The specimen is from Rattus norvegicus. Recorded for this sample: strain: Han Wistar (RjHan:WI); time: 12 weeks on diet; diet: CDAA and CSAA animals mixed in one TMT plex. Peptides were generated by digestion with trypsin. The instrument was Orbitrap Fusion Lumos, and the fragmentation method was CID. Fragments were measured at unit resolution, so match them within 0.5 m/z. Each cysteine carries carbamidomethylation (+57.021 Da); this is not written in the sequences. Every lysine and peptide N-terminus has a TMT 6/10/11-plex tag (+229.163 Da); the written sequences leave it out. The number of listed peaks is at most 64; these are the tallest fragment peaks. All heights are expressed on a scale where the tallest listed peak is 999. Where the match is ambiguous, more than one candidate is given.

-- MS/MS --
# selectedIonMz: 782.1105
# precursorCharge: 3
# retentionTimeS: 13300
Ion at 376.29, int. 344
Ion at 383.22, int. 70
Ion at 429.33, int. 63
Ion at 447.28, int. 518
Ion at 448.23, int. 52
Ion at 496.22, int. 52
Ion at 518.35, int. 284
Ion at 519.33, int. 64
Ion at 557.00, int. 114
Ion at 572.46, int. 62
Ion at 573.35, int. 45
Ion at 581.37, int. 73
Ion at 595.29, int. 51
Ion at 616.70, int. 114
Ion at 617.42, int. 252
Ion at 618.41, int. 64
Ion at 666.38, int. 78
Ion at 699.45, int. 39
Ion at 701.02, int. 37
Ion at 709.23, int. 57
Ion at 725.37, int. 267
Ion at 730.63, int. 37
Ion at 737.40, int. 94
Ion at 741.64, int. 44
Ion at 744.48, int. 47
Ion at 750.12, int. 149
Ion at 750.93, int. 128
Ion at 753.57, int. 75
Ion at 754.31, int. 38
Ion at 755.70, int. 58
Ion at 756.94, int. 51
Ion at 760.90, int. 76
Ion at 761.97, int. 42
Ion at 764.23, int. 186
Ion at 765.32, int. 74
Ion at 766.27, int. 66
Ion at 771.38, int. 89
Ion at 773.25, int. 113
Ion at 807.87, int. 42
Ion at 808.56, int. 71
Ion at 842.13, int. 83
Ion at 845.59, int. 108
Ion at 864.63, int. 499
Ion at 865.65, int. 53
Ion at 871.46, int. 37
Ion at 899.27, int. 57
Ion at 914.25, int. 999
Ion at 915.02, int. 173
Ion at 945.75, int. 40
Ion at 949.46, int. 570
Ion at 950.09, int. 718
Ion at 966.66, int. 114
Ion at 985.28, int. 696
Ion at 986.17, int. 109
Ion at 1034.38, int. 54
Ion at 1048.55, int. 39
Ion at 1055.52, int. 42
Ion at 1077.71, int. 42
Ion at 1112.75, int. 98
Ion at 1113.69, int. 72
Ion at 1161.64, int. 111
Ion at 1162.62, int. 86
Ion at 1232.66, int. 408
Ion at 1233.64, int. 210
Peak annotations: 376.29 (y1+ +K); 447.28 (y2+ +A); 518.35 (y3+ +A); 617.42 (y4+ +V); 730.63 (y5+ +I); 845.59 (y6+ +D); 1112.75 (y9+ +PAV); 557.00 (y9++); 1048.55 (b7+); 1161.64 (b8+ +L); 1232.66 (b9+ +A); 616.70 (b9++); 701.02 (b11++ +PA); 864.63 (b14++ +VDI); 914.25 (b15++ +V); 949.46 (b16++ +A); 985.28 (b17++ +A); 429.33 (y2-H2O+); 448.23 (y2+ M+1); 519.33 (y3+ M+1); 618.41 (y4+ M+1); 1113.69 (y9+ M+1); 1162.62 (b8+ M+1); 1233.64 (b9+ M+1)
Best hit: CIITDDTLAPAVDIVAAK, confident, 99%
Chemical formula: C98[13C]8H180N22[15N]2O32S
Calculated mass: 2343.3125 Da
Error: -1.2 ppm
Cleavages seen: 10 of 17
Neutral mass: 2343.310 Da